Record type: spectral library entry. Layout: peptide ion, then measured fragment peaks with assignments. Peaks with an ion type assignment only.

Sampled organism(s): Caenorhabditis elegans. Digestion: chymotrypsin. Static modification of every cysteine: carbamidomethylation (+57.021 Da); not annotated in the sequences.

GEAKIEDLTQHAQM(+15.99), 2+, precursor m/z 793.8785
159.077 18 a(2)
166.053 23 y(1)
187.072 54 b(2)
200.103 14 internal AQ
200.140 100 internal AK
209.104 25 internal HA
258.109 19 b(3)
276.102 26 y(2)-H2O
294.113 17 y(2)
337.163 18 internal QHA
358.162 13 internal IED
365.151 12 y(3)
367.173 12 internal TQH
386.205 13 b(4)
438.211 32 y(4)-CH4SO
481.279 23 b(5)-H2O
499.289 54 b(5)
502.210 38 y(4)
628.332 10 b(6)
731.319 11 y(6)
743.361 14 b(7)
895.432 13 y(8)-CH4SO
959.429 10 y(8)
1024.476 19 y(9)-CH4SO
1085.552 14 b(10)
1088.473 26 y(9)
1137.560 22 y(10)-CH4SO
1201.558 19 y(10)
1222.614 16 b(11)
1293.655 13 b(12)
Match confidence: very strong, 99%

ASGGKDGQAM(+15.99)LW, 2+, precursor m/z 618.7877
131.082 15 a(2)
159.077 24 b(2)
159.092 30 W immonium
205.097 81 y(1)
219.080 13 internal AM(+15.99)
233.132 19 internal M(+15.99)L-CO
261.127 6 internal M(+15.99)L
318.182 48 y(2)
401.216 8 b(5)
498.232 8 b(6)-H2O
516.243 12 b(6)
683.312 7 b(8)-H2O
701.323 58 b(8)
744.365 13 a(9)
754.350 18 b(9)-H2O
772.360 100 b(9)
855.397 44 b(10)-CH4SO
901.385 9 b(10)-H2O
919.395 34 b(10)
968.481 9 b(11)-CH4SO
1004.483 6 a(11)
1014.499 12 y(10)-CH4SO
1032.480 8 b(11)
1101.533 7 y(11)-CH4SO
Match confidence: very strong, 99%

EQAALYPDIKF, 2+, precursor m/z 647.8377
136.076 8 Y immonium
213.088 49 internal PD
240.098 78 b(2)-H2O
242.187 25 internal IK
256.166 14 internal AAL
258.109 22 b(2)
277.155 10 y(2)-NH3
294.182 48 y(2)
311.136 100 b(3)-H2O
326.172 48 internal PDI
329.146 13 b(3)
376.151 25 internal YPD
382.173 45 b(4)-H2O
407.266 24 y(3)
454.267 29 internal PDIK
489.235 15 internal LYPD
619.346 63 y(5)
782.409 30 y(6)
895.490 9 y(7)
966.530 9 y(8)
1037.566 11 y(9)
Match confidence: very strong, 99%